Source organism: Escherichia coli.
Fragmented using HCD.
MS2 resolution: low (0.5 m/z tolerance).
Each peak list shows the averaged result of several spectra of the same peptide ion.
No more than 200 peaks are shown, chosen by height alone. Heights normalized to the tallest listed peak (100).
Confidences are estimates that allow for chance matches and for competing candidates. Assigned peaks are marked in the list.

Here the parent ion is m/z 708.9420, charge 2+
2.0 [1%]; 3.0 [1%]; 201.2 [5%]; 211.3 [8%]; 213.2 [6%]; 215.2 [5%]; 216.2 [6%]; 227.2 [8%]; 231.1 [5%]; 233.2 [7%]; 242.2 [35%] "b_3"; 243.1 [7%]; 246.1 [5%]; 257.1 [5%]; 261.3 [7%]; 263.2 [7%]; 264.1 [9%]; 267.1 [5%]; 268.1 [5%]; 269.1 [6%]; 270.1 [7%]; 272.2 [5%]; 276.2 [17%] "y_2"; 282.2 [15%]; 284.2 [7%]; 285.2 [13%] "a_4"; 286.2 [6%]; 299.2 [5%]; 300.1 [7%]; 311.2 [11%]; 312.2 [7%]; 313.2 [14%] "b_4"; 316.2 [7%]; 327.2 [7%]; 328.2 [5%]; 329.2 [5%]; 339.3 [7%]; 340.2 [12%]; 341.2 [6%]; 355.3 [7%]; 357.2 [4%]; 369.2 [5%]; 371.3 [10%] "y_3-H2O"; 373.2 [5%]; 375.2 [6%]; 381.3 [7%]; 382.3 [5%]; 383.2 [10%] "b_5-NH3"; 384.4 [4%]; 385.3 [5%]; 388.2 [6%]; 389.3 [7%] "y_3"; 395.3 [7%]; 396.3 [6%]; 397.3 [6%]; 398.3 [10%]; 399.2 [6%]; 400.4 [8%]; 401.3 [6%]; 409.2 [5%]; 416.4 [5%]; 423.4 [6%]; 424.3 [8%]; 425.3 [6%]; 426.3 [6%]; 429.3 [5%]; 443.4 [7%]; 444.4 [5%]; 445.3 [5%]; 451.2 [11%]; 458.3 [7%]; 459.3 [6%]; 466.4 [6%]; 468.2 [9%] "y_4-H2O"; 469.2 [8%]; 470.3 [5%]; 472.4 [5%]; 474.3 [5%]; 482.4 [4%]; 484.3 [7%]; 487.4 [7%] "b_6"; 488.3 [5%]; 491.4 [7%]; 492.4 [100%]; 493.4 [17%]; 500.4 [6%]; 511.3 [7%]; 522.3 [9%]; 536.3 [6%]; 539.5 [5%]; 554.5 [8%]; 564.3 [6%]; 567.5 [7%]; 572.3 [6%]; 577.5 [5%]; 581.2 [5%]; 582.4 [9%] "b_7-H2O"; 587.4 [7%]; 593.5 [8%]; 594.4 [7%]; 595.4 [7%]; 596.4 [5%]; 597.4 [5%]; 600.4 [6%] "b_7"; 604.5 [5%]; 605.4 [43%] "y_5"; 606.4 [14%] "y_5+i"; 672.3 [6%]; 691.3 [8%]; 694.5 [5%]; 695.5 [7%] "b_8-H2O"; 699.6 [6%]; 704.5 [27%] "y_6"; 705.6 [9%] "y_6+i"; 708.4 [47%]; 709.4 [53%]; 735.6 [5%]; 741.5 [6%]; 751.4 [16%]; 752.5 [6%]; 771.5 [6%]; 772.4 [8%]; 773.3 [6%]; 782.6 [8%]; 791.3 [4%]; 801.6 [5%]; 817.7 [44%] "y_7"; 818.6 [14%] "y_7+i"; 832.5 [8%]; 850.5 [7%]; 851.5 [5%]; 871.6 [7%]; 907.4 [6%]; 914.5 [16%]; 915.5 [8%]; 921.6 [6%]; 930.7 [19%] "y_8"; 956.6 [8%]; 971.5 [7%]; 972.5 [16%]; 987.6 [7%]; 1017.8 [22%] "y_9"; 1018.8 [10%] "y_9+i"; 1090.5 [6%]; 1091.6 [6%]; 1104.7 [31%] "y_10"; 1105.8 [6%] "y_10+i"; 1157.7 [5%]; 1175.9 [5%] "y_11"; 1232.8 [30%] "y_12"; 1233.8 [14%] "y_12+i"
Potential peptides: {"ALGASSILVL(+6)PIEK": 0.99}
Mods: a heavy SILAC label on L10 | Molecular formula: C59[13C]6H115N15O19 | Matched intensity: 30% | Protein: ATP phosphoribosyltransferase (hisG, P60757) | Protein positions: 283-296